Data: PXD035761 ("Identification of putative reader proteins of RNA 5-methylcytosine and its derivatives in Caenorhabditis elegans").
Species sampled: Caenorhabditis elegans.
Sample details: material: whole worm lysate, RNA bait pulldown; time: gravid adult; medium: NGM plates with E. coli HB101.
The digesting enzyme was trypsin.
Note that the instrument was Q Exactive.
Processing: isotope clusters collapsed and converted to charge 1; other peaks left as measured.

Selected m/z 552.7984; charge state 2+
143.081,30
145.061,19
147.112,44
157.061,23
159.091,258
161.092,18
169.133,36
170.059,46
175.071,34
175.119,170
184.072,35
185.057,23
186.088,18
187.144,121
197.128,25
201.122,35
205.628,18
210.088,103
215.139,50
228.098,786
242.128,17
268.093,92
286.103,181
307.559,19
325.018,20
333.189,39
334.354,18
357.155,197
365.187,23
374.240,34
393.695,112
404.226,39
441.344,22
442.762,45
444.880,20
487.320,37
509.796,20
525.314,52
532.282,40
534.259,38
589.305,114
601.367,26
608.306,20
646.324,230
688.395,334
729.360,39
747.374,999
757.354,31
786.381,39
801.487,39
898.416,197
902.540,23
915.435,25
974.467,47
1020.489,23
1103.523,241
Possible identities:
1. DSTISNLNLK	0.99
Chemical formula: C46H81N13O18; Backbone bonds with an ion: 7 of 9; Protein: DRIM domain-containing protein (utp-20, Q19545); Residues: 1068-1077; Protein's organism: Caenorhabditis elegans; Precursor neutral mass: 1103.582 Da; Order not shown by the fragments: D1-S2, N8-L9
Ions assigned:
  147.112 y1
  374.240 y3
  487.320 y4
  601.367 y5
  688.395 y6
  801.487 y7
  902.540 y8
  442.762 y8-H2O^2
  185.057 b2-H2O
  286.103 b3-H2O
  175.071 a2